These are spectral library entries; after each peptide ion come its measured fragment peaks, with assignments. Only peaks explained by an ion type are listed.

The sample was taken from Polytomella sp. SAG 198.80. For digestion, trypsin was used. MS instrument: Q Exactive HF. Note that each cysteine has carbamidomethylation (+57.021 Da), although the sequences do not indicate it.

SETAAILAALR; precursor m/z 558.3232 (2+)
175.119;21 = y1
189.086;11 = a2
217.081;12 = b2
244.129;6 = int. TAA
271.175;5 = y2-NH3
300.119;13 = b3-H2O
318.130;6 = b3
359.239;5 = y3
371.155;5 = b4-H2O
430.276;23 = y4
442.195;7 = b5-H2O
460.199;5 = b5
543.359;63 = y5
555.278;7 = b6-H2O
656.442;75 = y6
727.476;100 = y7
798.517;79 = y8
899.563;89 = y9
Certainty: 99%

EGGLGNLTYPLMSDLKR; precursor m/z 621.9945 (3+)
136.075;6 = imm(Y)
175.119;2 = y1
183.149;2 = int. PL-CO
211.143;1 = int. PL
244.093;2 = b3
311.171;4 = int. NLT-H2O
329.181;1 = int. NLT
416.296;3 = y3
431.744;4 = y7(2+)
480.270;13 = y8(2+)
510.224;1 = b6-H2O
561.799;4 = y9(2+)
618.356;11 = y5
749.393;31 = y6
862.474;21 = y7
959.531;100 = y8
1122.583;21 = y9
1223.633;16 = y10
Certainty: 99%